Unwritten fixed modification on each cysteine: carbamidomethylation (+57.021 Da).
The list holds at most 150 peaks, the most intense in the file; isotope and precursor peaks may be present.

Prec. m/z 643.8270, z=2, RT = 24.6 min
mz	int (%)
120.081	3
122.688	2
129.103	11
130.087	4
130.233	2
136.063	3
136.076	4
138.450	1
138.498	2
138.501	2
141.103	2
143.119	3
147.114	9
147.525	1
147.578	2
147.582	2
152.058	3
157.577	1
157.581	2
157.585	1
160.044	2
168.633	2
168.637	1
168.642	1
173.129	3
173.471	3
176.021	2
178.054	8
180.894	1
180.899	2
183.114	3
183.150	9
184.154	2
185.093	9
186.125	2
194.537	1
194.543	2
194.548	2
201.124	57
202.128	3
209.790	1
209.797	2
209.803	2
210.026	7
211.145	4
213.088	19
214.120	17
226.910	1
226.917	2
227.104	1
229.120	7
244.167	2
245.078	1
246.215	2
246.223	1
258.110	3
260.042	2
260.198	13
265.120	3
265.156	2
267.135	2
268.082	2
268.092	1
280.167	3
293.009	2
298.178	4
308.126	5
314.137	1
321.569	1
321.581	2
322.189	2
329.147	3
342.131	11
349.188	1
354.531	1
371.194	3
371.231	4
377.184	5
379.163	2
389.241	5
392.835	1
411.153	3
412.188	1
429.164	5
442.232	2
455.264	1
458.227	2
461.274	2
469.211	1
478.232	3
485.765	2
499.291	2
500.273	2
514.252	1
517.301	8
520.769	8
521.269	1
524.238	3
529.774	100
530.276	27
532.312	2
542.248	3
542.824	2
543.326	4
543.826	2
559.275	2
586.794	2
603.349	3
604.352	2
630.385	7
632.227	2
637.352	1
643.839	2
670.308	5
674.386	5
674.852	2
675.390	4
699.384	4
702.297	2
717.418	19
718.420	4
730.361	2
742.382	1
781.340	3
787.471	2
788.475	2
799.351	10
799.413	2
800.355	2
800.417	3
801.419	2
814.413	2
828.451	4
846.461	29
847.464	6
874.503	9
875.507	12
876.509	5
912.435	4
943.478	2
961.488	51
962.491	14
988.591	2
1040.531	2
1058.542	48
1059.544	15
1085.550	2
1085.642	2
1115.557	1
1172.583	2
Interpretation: DLPDESLQELK
Estimated confidence: firm
Chemical formula: C55H91N13O22
Mass error: -0.6 ppm
Share of listed intensity explained: 66%
Bonds covered: 9 of 10
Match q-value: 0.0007
Species: Kuenenia stuttgartiensis
Observed mass: 1285.639 Da
Annotated peaks:
  129.103 y1-H2O+
  130.087 y1-NH3+
  147.114 y1+
  183.150 int(LP-CO)
  184.154 int(LP-CO) iso1
  185.093 int(PD-CO)
  201.124 a2+
  202.128 a2+ iso1
  211.145 int(LP)
  213.088 int(PD)
  229.120 b2+
  245.078 int(DE)
  258.110 int(QE)
  260.198 y2+
  298.178 a3+
  342.131 int(PDE)
  371.194 int(LQE)
  371.231 y3-H2O+
  389.241 y3+
  429.164 int(PDES)
  458.227 int(ESLQ)
  499.291 y4-H2O+
  500.273 y4-NH3+
  517.301 y4+
  520.769 y9-H2O++
  521.269 y9-H2O++ iso1
  529.774 y9++
  530.276 y9++ iso1
  542.248 int(PDESL)
  630.385 y5+
  670.308 int(PDESLQ)
  717.418 y6+
  718.420 y6+ iso1
  828.451 y7-H2O+
  846.461 y7+
  847.464 y7+ iso1
  943.478 y8-H2O+
  961.488 y8+
  962.491 y8+ iso1
  1040.531 y9-H2O+
  1058.542 y9+
  1059.544 y9+ iso1

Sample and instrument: organism=Candidatus Kuenenia stuttgartensis. Proteolytic enzyme: trypsin. Recorded with HCD fragmentation (instrument: Orbitrap Fusion).